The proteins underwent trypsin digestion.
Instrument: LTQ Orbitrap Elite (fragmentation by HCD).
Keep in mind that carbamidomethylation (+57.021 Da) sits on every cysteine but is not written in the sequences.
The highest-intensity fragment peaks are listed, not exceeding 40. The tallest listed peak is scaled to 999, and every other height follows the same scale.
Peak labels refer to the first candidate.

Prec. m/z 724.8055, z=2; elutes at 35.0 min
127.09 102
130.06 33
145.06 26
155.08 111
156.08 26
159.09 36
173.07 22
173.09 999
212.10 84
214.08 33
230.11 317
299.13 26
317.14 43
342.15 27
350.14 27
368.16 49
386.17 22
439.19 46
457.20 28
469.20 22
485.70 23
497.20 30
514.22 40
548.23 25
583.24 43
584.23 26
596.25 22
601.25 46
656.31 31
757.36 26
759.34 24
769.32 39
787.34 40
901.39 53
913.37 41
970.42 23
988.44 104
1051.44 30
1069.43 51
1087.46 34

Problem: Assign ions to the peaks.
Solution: 173.09 [y2] | 230.11 [y3] | 317.14 [y4] | 548.23 [y7] | 212.10 [b2] | 299.13 [b3] | 386.17 [b4] | 457.20 [b5] | 514.22 [b6] | 601.25 [b7] | 787.34 [b8] | 901.39 [b9] | 155.08 [y2-H2O] | 368.16 [b4-H2O] | 439.19 [b5-H2O] | 497.20 [b6-NH3] | 583.24 [b7-H2O] | 584.23 [b7-NH3] | 769.32 [b8-H2O] | 759.34 [a8] | 145.06 [GS internal] | 159.09 [immonium W]

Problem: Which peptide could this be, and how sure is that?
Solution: NPSSAGSWNSGSSGPG
Conf.: 0.99

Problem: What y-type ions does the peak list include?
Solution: y2, y3, y4 and y7.

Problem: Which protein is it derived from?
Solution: Fibrinogen alpha chain (FGA, P02671), residues 288 to 303.

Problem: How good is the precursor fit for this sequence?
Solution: The mass error is 0.0 ppm, as the calculated m/z is 724.8055.